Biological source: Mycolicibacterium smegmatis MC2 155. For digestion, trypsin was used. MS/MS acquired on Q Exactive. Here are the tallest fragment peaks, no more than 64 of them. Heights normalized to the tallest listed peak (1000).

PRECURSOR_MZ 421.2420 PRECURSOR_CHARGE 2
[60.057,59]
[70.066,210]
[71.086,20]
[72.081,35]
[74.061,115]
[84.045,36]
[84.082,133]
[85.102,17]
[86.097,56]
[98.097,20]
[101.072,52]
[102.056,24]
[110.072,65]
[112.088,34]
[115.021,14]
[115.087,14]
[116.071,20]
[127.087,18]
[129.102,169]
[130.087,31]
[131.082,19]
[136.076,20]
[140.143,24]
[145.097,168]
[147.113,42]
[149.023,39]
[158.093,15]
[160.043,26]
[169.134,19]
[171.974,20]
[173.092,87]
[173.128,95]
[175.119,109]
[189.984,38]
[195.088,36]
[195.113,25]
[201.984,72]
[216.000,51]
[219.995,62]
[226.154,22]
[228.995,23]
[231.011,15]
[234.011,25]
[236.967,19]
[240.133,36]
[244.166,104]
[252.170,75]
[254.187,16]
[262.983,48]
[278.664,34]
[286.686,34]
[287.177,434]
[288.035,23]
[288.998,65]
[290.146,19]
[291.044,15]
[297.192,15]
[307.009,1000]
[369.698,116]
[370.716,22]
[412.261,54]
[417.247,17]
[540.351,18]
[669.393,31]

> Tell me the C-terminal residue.
Lysine (K)

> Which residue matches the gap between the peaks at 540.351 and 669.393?
Gap 129.042: glutamate (E), residue mass 129.043.

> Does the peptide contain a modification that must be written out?
The answer is no.

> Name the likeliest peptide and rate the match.
1. TAEKPAPK 0.99

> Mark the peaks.
70.07: immonium P
74.06: a(1)
84.05: immonium E-18
84.08: immonium K-17
102.06: immonium E
129.10: y(1)-18
130.09: y(1)-17
145.10: a(2)
147.11: y(1)
173.09: b(2)
226.15: y(2)-18
244.17: y(2)
297.19: y(3)-18
370.72: y(7)(2+)
540.35: y(5)
669.39: y(6)